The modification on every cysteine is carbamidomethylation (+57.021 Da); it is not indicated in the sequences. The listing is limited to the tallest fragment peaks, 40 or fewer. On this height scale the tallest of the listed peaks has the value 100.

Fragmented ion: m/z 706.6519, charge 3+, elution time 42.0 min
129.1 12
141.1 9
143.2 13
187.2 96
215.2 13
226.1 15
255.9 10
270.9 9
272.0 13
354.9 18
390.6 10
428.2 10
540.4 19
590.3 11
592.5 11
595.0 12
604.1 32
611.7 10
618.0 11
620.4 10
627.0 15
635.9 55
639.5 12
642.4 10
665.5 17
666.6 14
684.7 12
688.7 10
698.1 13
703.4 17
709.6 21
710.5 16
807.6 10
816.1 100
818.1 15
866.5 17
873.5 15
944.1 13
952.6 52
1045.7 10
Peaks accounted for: 590.3: y5, 703.4: y6, 866.5: y7, 816.1: y14²⁺, 873.5: y15²⁺, 952.6: y17²⁺, 215.2: b2, 272.0: b3, 627.0: b12²⁺, 618.0: b12-H2O²⁺, 187.2: a2
Best hit: TLGTDPDNDDAHYLAESQR (very strong, 99%)
Chemical formula: C87H132N26O36
Precursor error: +1.9 ppm
Explained intensity: 46%
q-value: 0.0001
Observed mass: 2116.934 Da
Stretches of unproven order: T1-L2, P6-H12, A15-R19

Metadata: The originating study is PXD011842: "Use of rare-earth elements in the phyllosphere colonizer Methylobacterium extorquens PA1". Source organism: Methylorubrum extorquens PA1. The sample was digested using trypsin. Spectra were acquired by HCD fragmentation; the instrument was Orbitrap Fusion. Expect fragment mass errors of up to 0.5 m/z.